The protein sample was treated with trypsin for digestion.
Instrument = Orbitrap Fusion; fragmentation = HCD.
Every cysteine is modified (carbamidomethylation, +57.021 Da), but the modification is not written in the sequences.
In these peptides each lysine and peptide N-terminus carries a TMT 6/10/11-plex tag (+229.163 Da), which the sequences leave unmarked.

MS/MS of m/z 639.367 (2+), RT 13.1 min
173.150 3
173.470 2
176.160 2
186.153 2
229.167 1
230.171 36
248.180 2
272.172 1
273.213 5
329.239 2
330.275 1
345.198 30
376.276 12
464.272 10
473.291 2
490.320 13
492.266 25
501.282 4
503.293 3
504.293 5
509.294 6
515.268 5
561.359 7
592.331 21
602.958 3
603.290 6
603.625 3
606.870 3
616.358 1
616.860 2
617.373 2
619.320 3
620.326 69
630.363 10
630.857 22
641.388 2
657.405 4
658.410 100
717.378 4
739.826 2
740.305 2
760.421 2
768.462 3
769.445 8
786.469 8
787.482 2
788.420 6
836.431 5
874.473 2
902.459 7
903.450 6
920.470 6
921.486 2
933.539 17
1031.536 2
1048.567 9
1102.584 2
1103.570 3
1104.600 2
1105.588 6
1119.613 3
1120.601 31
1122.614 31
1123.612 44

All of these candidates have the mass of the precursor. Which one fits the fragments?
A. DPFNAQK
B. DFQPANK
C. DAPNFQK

Choice B, DFQPANK.

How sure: confident, 99%
Peak labels: cleaved tag 230.171, b_1 345.198, y_1 376.276, a_2 464.272, y_2-NH3 473.291, y_2 490.320, b_2 492.266, y_3 561.359, a_3 592.331, b_3 620.326, precursor-H2O 2+ 630.363, precursor-NH3 2+ 630.857, y_4-NH3 641.388, y_4 658.410, b_4 717.378, a_5 760.421, y_5-NH3 769.445, y_5 786.469, b_5 788.420, b_6 902.459, y_6 933.539